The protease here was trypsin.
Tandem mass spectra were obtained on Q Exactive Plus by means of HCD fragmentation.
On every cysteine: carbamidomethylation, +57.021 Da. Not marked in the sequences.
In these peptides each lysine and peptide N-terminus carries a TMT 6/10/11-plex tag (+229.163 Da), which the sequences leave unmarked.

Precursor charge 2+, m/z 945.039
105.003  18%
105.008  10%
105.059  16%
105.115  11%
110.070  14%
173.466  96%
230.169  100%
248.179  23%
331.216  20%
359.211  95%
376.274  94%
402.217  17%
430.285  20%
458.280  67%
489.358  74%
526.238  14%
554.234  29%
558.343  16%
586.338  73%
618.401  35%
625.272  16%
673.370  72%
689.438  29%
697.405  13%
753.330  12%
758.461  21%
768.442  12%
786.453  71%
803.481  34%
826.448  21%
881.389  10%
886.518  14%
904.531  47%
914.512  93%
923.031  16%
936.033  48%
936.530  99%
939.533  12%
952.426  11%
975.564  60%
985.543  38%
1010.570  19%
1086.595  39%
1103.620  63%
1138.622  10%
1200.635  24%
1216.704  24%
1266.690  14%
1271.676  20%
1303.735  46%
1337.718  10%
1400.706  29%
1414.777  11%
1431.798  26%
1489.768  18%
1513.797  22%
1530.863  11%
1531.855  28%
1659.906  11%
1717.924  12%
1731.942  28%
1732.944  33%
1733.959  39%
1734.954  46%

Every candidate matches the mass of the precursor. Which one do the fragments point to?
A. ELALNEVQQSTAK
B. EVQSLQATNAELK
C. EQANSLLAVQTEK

Candidate B, EVQSLQATNAELK.

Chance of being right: 99%
Peak assignments:
ion	m/z
intact tag	230.169
a1+	331.216
b1+	359.211
y1+	376.274
a2+	430.285
b2+	458.280
y2+	489.358
a3+	558.343
b3+	586.338
y3+	618.401
b4+	673.370
y4+	689.438
a5+	758.461
b5-H2O+	768.442
b5+	786.453
y5+	803.481
y6-H2O+	886.518
y6+	904.531
b6+	914.512
prec-H2O++	936.033
prec-NH3++	936.530
y7+	975.564
b7+	985.543
b8+	1086.595
y8+	1103.620
b9+	1200.635
y9+	1216.704
b10+	1271.676
y10+	1303.735
b11+	1400.706
y11-NH3+	1414.777
y11+	1431.798
b12+	1513.797
y12+	1530.863